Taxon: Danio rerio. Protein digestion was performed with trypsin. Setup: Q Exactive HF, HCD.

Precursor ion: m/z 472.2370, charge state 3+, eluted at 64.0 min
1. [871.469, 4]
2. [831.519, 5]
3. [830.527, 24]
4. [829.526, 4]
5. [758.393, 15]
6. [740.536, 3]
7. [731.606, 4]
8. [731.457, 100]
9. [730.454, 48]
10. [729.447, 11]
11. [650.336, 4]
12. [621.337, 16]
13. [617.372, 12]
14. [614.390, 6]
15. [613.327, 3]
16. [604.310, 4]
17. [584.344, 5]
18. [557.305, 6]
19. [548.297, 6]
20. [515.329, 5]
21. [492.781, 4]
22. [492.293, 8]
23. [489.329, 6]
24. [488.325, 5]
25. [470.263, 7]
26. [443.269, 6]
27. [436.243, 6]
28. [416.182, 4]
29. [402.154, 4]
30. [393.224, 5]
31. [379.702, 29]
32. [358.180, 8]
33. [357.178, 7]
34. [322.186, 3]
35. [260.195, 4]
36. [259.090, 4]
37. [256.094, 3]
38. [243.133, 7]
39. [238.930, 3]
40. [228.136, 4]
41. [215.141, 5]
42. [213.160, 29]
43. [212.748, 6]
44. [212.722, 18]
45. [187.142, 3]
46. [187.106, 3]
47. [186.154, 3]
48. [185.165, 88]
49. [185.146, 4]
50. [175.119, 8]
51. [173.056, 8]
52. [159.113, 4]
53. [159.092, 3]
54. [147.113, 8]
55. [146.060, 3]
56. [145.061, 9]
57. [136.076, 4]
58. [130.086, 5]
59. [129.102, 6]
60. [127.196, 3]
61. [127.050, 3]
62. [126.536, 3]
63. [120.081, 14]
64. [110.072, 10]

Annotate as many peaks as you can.
175.119,y1
322.186,y2
393.224,y3
492.293,y4
621.337,y5
758.393,y6
379.702,y6 2+
871.469,y7
436.243,y7 2+
492.781,y8 2+
557.305,y9 2+
650.336,y11 2+
173.056,b2
604.310,y5-NH3
548.297,y9-H2O 2+
145.061,a2
110.072,immonium H
120.081,immonium F

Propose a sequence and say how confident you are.
DGEELLHEVAFR
Match probability: 99%

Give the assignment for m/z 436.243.
The signal at m/z 436.243 is annotated y7 2+: the last 7 residues (LHEVAFR), charge 2+.

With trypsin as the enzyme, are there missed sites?
There are none.

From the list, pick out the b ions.
b2.